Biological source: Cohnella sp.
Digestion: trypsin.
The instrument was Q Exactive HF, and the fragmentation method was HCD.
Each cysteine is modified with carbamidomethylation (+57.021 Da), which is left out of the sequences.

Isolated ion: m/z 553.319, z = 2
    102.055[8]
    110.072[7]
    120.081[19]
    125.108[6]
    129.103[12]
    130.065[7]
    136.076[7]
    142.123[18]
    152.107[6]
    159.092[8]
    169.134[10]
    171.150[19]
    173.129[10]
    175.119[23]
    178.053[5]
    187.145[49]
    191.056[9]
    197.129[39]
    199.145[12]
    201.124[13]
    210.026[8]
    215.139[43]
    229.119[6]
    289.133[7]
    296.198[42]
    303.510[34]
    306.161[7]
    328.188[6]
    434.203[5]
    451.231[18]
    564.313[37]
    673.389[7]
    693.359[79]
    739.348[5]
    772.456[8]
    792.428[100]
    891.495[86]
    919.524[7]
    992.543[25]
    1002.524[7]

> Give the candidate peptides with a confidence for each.
- LTVVELFER (very high)

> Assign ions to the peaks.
[(102.055, "immonium E"), (120.081, "immonium F"), (171.150, "internal-VV-CO"), (173.129, "internal-TV-CO"), (175.119, "y1"), (187.145, "a2"), (197.129, "b2-H2O"), (199.145, "internal-VV"), (201.124, "internal-TV"), (215.139, "b2"), (229.119, "internal-VE"), (296.198, "b3-H2O"), (328.188, "internal-VVE"), (434.203, "y3-NH3"), (451.231, "y3"), (564.313, "y4"), (693.359, "y5"), (792.428, "y6"), (891.495, "y7"), (992.543, "y8")]

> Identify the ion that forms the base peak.
What appears at m/z 792.428 is y6, namely the last 6 residues (VELFER), charge 1+.

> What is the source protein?
Dipicolinate synthase subunit DpsA (dpsA, A0ABT6TH50, Cohnella hashimotonis), residues 117 to 125.

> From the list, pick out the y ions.
y1, y3, y4, y5, y6, y7 and y8.